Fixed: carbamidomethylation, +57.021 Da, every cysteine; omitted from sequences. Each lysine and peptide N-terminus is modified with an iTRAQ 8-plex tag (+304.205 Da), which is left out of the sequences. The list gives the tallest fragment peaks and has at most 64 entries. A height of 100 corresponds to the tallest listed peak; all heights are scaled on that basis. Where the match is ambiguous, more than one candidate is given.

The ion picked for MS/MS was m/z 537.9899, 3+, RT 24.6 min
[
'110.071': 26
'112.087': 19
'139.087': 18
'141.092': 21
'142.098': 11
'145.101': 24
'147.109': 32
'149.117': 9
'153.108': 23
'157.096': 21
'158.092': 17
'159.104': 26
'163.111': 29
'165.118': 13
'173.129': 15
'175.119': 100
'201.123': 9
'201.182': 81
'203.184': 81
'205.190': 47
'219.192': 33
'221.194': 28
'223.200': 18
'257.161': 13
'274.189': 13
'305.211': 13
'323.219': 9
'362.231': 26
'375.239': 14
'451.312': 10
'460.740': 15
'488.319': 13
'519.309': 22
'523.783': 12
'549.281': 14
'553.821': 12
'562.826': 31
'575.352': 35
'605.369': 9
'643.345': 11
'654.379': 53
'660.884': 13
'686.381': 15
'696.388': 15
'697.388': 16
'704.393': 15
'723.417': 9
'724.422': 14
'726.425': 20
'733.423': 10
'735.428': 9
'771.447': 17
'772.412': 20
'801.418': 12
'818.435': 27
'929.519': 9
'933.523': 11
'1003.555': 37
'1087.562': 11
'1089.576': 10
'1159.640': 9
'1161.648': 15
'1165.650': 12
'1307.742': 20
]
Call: GKNESLTVR - 99%
Molecular formula: C55[13C]14H122N20[15N]2O21
Theoretical neutral mass: 1610.9565 Da
Error: -5.4 ppm
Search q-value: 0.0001
Measured neutral mass: 1610.948 Da
Residues whose order the peaks leave open: none
Assigned peaks:
175.119 y1
575.352 y5
562.826 b5++
818.435 y7
362.231 b1
519.309 b4++
112.087 R-NH3 immonium
158.092 y1-NH3
704.393 y6
686.381 y6-H2O
375.239 y3
274.189 y2
305.211 intact tag
488.319 y4
660.884 b7-H2O++
257.161 y2-NH3
553.821 b5-H2O++
801.418 y7-NH3

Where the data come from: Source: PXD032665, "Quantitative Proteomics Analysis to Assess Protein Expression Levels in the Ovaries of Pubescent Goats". Sample from Capra hircus. Sample conditions: strain: Anhui white goat; material: ovary; itraq mix: prepubertal and pubertal ovaries. Cleavage enzyme: trypsin. Which instrument? Q Exactive HF.